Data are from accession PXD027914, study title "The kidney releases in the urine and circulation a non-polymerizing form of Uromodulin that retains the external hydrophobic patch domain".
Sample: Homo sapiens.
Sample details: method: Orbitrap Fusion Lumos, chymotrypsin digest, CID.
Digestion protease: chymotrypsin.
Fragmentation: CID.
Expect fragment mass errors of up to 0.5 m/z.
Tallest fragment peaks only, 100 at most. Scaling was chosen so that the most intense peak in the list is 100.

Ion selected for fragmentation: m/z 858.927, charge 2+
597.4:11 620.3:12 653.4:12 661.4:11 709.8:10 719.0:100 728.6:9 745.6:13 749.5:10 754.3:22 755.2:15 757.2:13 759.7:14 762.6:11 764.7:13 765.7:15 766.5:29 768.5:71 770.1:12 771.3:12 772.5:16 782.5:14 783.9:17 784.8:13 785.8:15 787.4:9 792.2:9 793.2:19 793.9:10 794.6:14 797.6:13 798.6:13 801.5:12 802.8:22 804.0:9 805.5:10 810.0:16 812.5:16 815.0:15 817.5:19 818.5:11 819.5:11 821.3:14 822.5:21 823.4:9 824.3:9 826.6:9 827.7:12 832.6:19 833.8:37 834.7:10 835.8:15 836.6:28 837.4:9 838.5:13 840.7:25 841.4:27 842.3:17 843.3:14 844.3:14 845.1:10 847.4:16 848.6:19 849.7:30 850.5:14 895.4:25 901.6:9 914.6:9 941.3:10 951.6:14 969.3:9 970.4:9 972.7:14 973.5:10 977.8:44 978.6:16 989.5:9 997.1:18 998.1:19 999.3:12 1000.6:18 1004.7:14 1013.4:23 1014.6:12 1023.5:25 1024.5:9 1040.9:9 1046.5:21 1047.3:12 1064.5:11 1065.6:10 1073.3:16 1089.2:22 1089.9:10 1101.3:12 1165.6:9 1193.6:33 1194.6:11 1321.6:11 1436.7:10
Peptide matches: {"LQPGEQLEQGIQDVY": "90%"}
Mods: none | Calculated monoisotopic mass: 1715.8366 Da | Intensity explained: 12% | Cleavages seen: 5 of 14 | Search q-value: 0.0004 | Protein match: Major vault protein (MVP, Q14764) | Protein positions: 310-324 | Precursor neutral mass: 1715.839 Da | Residues the ladder does not order: L1-Q6, L7-E8, G10-I11, Q12-D13, V14-Y15
Peak labels: 620.3 -> y5-17, 653.4 -> b6, 895.4 -> b8, 1023.5 -> b9, 1024.5 -> b9 M+1, 1046.5 -> y9-18, 1047.3 -> y9-18 M+1, 1064.5 -> y9, 1193.6 -> b11, 1194.6 -> b11 M+1, 1321.6 -> y11 or b12, 1436.7 -> b13